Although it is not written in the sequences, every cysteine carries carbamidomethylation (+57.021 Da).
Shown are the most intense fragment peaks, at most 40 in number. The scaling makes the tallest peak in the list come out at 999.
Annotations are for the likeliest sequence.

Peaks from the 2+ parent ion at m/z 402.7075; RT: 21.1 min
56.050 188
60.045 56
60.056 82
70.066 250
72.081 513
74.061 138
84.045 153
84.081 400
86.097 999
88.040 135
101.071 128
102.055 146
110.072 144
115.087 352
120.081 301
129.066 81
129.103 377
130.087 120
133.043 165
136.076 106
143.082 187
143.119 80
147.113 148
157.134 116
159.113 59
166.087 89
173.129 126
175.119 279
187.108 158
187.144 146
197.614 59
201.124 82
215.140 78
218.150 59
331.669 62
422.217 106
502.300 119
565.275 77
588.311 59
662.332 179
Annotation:
L/I immonium: 86.10
V immonium: 72.08
a_2: 115.09
y_1: 175.12
b_2: 143.08
y_5: 662.33
C(cam) immonium: 133.04
D immonium: 88.04
y_4: 502.30
y_5++: 331.67
ID: AACDLVR
Chance of being right: 85%
Mods: only the fixed ones; Precursor mass error: +5.6 ppm; Bonds covered: 3 of 6; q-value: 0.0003; Protein: Exportin-2 (Cse1l, Q9ERK4); Precursor neutral mass: 803.400 Da

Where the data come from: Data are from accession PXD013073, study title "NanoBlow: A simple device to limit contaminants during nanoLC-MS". The sample was prepared from Mus musculus. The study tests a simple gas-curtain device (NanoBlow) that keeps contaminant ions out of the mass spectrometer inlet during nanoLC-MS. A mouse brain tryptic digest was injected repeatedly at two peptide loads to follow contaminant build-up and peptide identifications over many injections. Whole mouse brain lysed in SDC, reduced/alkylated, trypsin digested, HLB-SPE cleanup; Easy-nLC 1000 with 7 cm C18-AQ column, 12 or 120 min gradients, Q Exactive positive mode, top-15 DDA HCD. Sample details: material: brain tryptic digest; dose: 100 ng peptide injected. The protease here was trypsin. Fragmentation by HCD; spectra measured on Q Exactive.